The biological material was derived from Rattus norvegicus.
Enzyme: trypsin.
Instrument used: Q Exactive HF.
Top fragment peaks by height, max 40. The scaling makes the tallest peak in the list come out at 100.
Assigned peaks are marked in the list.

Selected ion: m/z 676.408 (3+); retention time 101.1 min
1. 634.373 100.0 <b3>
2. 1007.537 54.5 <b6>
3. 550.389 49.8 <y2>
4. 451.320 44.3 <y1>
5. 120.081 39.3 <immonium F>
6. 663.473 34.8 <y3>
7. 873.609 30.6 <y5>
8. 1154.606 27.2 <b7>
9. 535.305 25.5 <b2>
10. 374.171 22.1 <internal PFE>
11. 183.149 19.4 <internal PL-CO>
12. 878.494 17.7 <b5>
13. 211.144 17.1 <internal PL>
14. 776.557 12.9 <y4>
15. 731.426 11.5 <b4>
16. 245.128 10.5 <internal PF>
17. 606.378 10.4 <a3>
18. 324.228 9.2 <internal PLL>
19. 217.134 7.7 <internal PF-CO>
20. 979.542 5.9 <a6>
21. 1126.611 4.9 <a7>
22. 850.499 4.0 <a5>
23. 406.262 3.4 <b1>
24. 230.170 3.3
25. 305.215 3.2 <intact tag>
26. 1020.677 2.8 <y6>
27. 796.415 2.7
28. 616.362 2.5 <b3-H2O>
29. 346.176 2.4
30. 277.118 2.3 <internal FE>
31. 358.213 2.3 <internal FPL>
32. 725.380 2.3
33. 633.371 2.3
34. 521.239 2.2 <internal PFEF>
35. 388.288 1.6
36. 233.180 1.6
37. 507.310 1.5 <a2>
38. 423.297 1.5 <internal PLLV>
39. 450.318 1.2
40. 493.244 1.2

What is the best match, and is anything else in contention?
[+304.2071]-TEVPFEFPLLVK[+304.2071], 0.99

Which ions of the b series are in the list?
b1, b2, b3, b4, b5, b6 and b7.